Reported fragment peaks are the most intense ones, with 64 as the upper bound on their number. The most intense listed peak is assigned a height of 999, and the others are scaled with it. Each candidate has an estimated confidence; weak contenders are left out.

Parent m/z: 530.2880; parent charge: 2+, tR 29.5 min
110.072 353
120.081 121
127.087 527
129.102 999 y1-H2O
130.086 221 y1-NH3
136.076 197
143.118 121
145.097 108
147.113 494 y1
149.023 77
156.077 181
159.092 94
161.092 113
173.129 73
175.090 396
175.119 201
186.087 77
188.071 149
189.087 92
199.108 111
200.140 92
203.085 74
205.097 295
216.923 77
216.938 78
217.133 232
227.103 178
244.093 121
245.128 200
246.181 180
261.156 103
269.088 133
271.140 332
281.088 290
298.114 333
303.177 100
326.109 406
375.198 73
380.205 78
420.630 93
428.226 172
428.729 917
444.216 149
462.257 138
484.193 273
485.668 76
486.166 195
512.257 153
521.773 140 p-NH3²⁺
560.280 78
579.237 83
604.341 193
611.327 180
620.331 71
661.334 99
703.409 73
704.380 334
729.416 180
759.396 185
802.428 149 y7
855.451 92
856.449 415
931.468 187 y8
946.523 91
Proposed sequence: KEDLENAIK
ID confidence: good, 90%
Chemical formula: C45H78N12O17
Calculated mass: 1058.5608 Da
Intensity explained: 17%
Bond coverage: 3 of 8
Precursor neutral mass: 1058.561 Da
Order not fixed by the main ion series: D3-I8

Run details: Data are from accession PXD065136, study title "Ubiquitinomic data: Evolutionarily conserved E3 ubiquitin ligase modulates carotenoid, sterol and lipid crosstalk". Derived from Phaffia rhodozyma. Sample details: strain: CBS 6938; genotype: wild type; material: cells; time: 12 h culture; extract: K-ε-GG ubiquitin remnant peptide enrichment. Digestion protease: trypsin. Fragment spectra were generated by HCD and measured on Q Exactive HF-X.